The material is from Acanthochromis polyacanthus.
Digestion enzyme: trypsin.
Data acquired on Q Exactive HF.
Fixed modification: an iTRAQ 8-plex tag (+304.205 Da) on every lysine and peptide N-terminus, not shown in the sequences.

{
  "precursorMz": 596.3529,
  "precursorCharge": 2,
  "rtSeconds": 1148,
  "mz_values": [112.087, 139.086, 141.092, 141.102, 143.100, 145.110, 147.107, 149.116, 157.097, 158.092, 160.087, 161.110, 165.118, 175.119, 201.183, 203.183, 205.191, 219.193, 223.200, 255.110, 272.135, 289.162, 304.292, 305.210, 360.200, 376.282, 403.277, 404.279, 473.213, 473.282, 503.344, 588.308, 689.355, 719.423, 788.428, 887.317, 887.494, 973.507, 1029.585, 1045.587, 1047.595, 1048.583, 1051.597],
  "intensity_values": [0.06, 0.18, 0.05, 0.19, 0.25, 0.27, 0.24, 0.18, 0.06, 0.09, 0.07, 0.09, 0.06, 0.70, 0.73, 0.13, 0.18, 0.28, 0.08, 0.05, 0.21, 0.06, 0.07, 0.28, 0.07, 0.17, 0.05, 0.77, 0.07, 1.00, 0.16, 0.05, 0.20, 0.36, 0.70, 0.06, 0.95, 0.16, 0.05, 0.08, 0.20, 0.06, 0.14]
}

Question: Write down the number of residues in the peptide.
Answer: 8 amino acid residues.

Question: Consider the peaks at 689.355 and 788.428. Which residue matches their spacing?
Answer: Peak-to-peak difference 99.073; matches valine (V), residue mass 99.068.

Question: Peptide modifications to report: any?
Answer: No, there is none to report.

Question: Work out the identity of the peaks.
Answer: 175.12 [y_1] | 289.16 [y_2] | 360.20 [y_3] | 473.28 [y_4] | 588.31 [y_5] | 689.36 [y_6] | 788.43 [y_7] | 404.28 [b_1] | 503.34 [b_2] | 719.42 [b_4] | 158.09 [y_1-NH3] | 272.14 [y_2-NH3] | 376.28 [a_1] | 112.09 [imm(R-NH3)] | 305.21 [intact tag]

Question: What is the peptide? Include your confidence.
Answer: VVTDLANR
Estimated confidence: 99%
Alternative assignments: none found

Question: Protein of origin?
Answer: T-complex protein 1 subunit beta (A0A3Q1GBR4), residues 398 to 405.

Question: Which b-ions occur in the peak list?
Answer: b1, b2 and b4.

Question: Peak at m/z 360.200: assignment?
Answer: That peak, m/z 360.200, is y_3: the last 3 residues (ANR), charge 1+.

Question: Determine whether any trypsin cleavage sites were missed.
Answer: No missed cleavages.